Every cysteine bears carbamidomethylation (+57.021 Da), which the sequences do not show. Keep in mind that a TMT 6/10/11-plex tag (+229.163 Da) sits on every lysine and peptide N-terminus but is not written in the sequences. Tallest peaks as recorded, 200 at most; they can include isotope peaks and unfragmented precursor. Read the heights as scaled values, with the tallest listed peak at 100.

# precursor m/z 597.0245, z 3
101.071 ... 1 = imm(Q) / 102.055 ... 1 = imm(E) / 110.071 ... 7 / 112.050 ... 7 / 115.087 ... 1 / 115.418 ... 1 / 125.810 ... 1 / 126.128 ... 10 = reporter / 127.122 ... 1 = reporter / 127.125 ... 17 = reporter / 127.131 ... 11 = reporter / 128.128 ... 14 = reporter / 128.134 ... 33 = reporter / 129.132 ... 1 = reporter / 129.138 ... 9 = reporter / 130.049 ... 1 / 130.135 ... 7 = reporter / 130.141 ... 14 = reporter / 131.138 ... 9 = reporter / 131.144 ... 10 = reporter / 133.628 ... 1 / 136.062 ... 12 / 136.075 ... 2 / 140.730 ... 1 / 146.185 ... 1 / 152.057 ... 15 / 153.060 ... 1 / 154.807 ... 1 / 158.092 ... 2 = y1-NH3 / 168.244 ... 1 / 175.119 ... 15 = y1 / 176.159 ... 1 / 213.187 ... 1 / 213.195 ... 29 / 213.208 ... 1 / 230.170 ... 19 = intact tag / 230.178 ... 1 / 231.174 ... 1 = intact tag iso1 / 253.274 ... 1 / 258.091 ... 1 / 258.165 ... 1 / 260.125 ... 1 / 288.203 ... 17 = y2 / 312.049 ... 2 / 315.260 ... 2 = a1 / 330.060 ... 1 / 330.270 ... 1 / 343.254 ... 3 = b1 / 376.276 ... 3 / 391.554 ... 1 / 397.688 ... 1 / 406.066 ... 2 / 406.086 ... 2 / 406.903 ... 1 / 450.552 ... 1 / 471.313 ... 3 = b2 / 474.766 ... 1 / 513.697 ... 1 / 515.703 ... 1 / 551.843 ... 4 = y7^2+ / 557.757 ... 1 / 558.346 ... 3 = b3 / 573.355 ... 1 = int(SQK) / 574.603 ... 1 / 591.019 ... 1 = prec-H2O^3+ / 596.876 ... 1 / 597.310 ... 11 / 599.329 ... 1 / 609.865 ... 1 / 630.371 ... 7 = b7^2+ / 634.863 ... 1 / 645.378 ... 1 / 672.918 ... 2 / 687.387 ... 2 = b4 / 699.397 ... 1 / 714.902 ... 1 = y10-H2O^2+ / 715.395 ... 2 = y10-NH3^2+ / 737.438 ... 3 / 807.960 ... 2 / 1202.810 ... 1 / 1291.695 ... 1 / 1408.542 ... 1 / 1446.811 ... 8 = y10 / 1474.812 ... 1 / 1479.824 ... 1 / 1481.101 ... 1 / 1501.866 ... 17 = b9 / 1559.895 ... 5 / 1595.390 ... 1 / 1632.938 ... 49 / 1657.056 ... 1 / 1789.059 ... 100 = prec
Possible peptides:
1. LQSESQKLEIR	99%
Monoisotopic mass: 1788.0511 Da
Bonds covered: 7 of 10
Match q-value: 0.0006
Stretches of unproven order: S5-K7, L8-E9

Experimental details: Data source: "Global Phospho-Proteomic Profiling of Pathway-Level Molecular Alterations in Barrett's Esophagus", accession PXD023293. The biological material was derived from Homo sapiens. Sample conditions: material: esophageal biopsy; multiplexed: Barrett's esophagus, paired adjacent normal and non-Barrett's control biopsies. Protease: trypsin. Note that the instrument was Q Exactive HF-X. The software merged each recognised isotope cluster into one peak at charge 1.